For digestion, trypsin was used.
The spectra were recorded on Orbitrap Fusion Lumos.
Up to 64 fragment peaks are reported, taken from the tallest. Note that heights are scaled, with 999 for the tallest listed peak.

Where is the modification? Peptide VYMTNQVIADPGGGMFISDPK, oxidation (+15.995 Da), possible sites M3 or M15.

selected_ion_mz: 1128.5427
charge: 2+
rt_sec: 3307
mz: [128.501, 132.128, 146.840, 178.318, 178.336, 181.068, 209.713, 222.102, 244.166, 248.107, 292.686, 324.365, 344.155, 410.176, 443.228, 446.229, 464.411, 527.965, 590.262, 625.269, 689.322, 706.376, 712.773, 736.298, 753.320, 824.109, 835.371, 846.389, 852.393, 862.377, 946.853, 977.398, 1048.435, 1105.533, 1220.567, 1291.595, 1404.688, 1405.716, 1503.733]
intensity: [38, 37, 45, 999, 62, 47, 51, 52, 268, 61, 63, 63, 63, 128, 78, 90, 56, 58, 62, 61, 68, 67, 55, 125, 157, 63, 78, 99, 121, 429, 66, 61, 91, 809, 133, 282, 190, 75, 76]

A modification at M3 accounts for y11 at 1105.533, y13 at 1291.595 and y14 at 1404.688, whereas one at M15 does not. M3 is the modified position, so the peptide reads VYM(+15.99)TNQVIADPGGGMFISDPK.

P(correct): 0.99
Peak annotations: y2 at 244.166; TNQ internal at 344.155; b3 at 410.176; TNQV internal at 443.228; y4 at 446.229; b5 at 625.269; b6-CH4SO at 689.322; y6 at 706.376; b6-NH3 at 736.298; b6 at 753.320; b7-NH3 at 835.371; b7 at 852.393; y11 at 1105.533; y12 at 1220.567; y13 at 1291.595; y14 at 1404.688; y15 at 1503.733